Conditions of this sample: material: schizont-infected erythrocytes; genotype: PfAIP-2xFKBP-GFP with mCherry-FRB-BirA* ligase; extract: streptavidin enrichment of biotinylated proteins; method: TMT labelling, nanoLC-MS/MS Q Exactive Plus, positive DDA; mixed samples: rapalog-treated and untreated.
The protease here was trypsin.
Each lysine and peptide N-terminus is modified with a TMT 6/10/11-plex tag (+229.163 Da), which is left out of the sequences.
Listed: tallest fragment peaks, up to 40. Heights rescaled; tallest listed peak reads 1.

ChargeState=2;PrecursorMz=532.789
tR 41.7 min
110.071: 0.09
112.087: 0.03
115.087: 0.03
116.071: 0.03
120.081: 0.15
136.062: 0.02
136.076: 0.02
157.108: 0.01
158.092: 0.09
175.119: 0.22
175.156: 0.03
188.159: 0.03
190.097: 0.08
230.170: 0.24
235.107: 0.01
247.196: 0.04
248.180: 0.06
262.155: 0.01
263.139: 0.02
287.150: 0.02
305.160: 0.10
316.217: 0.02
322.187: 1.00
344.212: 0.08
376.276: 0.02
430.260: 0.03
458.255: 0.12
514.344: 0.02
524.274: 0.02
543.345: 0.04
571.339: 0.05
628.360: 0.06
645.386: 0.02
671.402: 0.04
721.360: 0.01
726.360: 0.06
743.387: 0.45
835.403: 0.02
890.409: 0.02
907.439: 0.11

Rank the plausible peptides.
NNLGDFR - 98%

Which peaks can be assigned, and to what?
112.087 (imm(R-NH3)) | 120.081 (imm(F)) | 157.108 (y1-H2O+) | 158.092 (y1-NH3+) | 175.119 (y1+) | 230.170 (cleaved tag) | 305.160 (y2-NH3+) | 316.217 (a1+) | 322.187 (y2+) | 344.212 (b1+) | 430.260 (a2+) | 458.255 (b2+) | 524.274 (parent-NH3++) | 543.345 (a3+) | 571.339 (b3+) | 628.360 (b4+) | 721.360 (y6+) | 726.360 (b5-NH3+) | 743.387 (b5+)